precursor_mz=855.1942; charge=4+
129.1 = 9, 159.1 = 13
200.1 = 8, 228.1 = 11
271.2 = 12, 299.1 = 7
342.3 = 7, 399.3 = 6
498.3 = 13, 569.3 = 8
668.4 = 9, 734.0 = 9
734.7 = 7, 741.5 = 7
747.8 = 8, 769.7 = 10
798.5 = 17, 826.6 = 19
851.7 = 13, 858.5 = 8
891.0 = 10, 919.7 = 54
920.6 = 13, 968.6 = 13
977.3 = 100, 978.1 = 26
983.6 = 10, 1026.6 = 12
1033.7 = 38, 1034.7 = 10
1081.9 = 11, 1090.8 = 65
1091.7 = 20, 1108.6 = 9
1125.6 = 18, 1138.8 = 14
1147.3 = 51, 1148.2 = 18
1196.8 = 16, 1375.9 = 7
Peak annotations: 858.5 (y7); 769.7 (y14(2+)); 826.6 (y15(2+)); 891.0 (y16(2+)); 919.7 (y17(2+)); 977.3 (y18(2+)); 1033.7 (y19(2+)); 1090.8 (y20(2+)); 1147.3 (y21(2+)); 1196.8 (y22(2+)); 798.5 (y22(3+)); 1375.9 (y25(2+)); 271.2 (b3); 342.3 (b4); 399.3 (b5); 498.3 (b6); 569.3 (b7); 668.4 (b8); 1026.6 (b11); 1125.6 (b12); 1108.6 (y9 or b12-NH3); 159.1 (imm. W)
Suggested sequence: AAQAGVAVGDWVLNIDGENAGSLTHIEAQNKIR
Confidence in the match: 0.99
Error: +1.2 ppm | Backbone bonds with an ion: 16 of 32 | Stretches of unproven order: A1-Q3, G9-W11, A20-I26, E27-R33

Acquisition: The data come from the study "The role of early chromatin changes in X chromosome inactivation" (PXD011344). The sample derives from Mus musculus. Experimental condition: strain: TX1072 female embryonic stem cell line or derived clone; material: embryonic stem cell nuclear extract; extract: anti-FLAG immunoprecipitation, on-bead digest. Cleaved with trypsin. The peptide ions were fragmented by HCD; the mass spectrometer was Orbitrap Fusion. Fragment masses are of low resolution, good to about 0.5 m/z.